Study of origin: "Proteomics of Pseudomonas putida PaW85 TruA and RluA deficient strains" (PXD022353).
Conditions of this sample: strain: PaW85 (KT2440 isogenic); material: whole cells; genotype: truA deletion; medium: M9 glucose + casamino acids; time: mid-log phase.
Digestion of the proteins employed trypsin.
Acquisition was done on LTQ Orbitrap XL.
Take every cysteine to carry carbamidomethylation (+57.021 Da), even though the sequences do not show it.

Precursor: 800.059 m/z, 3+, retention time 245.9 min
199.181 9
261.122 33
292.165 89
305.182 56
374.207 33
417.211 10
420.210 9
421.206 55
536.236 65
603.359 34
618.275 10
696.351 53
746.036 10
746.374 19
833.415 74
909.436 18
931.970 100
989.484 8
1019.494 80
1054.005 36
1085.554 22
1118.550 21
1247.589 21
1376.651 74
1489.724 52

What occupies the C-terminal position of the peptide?
Lysine, written K.

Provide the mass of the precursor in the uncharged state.
2397.155 Da; that is (m/z − 1.00728) times 3.

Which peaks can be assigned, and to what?
305.182 y3
420.210 y4
696.351 y6
833.415 y7
417.211 y7^2
1019.494 y8
1376.651 y11
1489.724 y12
931.970 y15^2
989.484 y16^2
1054.005 y17^2
292.165 b2
421.206 b3
536.236 b4
909.436 b7
261.122 internal-PY
374.207 internal-PYL

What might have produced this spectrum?
YKEDPYLIEEVWHYIDSAK
ID confidence: secure, 99%

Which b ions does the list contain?
b2, b3, b4 and b7.